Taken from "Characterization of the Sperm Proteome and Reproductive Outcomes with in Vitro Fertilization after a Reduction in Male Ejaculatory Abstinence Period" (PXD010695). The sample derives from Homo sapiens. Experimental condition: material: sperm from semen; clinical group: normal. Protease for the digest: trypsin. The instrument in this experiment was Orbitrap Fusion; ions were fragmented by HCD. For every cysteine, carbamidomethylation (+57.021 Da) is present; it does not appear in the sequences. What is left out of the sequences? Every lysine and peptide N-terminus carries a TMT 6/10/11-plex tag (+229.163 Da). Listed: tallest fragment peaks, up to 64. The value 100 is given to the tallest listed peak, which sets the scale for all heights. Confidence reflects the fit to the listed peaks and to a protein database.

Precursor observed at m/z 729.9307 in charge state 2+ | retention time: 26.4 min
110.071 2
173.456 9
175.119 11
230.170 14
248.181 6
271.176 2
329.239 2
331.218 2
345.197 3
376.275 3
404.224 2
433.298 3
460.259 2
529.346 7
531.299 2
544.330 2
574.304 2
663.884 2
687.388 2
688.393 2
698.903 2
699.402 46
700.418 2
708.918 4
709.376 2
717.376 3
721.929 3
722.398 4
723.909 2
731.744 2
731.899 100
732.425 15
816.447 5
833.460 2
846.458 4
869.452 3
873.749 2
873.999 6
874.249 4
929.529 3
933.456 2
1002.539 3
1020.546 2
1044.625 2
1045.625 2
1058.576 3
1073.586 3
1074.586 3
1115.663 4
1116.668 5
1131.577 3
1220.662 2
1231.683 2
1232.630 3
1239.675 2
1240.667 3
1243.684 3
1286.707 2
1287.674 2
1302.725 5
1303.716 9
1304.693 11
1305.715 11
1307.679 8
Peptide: DAGTITGLNVLR (confidence 90%)
Mods: only the fixed ones | Chemical formula: C60[13C]4H112N17[15N]O20 | Theoretical neutral mass: 1457.8405 Da | Precursor error: +4.4 ppm | Cleavages seen: 4 of 11 | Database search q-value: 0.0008 | Protein: Heat shock-related 70 kDa protein 2 (HSPA2, P54652) | Protein positions: 161-172 | Taxon: Homo sapiens | Precursor neutral mass: 1457.847 Da | Order not shown by the fragments: A2-T4, T6-L11
Fragment assignments:
110.071 2 ?
173.456 9 ?
175.119 11 y1+
230.170 14 whole tag
248.181 6 ?
271.176 2 y2-NH3+
329.239 2 ?
331.218 2 ?
345.197 3 b1+
376.275 3 ?
404.224 2 ?
433.298 3 ?
460.259 2 ?
529.346 7 ?
531.299 2 ?
544.330 2 ?
574.304 2 b4+
663.884 2 ?
687.388 2 b5+
688.393 2 ?
698.903 2 ?
699.402 46 ?
700.418 2 ?
708.918 4 ?
709.376 2 ?
717.376 3 ?
721.929 3 ?
722.398 4 ?
723.909 2 ?
731.744 2 ?
731.899 100 ?
732.425 15 ?
816.447 5 ?
833.460 2 ?
846.458 4 ?
869.452 3 ?
873.749 2 ?
873.999 6 ?
874.249 4 ?
929.529 3 ?
933.456 2 ?
1002.539 3 ?
1020.546 2 ?
1044.625 2 ?
1045.625 2 ?
1058.576 3 ?
1073.586 3 ?
1074.586 3 ?
1115.663 4 ?
1116.668 5 ?
1131.577 3 ?
1220.662 2 ?
1231.683 2 ?
1232.630 3 ?
1239.675 2 ?
1240.667 3 ?
1243.684 3 ?
1286.707 2 ?
1287.674 2 ?
1302.725 5 ?
1303.716 9 ?
1304.693 11 ?
1305.715 11 ?
1307.679 8 ?